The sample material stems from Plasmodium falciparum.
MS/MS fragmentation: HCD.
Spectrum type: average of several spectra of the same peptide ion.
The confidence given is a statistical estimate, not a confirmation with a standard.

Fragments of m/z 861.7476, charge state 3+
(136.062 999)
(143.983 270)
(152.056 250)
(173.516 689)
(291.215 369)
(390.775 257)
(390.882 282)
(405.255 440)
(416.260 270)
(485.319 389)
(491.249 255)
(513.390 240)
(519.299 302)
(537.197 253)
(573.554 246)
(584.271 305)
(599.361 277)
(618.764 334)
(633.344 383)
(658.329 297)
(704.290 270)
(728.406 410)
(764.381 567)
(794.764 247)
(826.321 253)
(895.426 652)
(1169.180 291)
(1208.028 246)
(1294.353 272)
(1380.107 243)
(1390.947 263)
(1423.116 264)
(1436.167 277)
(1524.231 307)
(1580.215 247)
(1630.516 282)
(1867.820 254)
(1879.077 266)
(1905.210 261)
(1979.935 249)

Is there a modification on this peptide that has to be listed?
Yes, report an iTRAQ 4-plex tag on the N-terminus and an iTRAQ 4-plex tag on K19.

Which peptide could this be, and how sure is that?
[iTRAQ4plex]-ILNNENNNNNNLYMMNNNK[iTRAQ4plex] (0.99)

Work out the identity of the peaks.
291.215 y1, 405.255 y2, 519.299 y3, 633.344 y4, 764.381 y5, 895.426 y6, 485.319 b3, 599.361 b4, 728.406 b5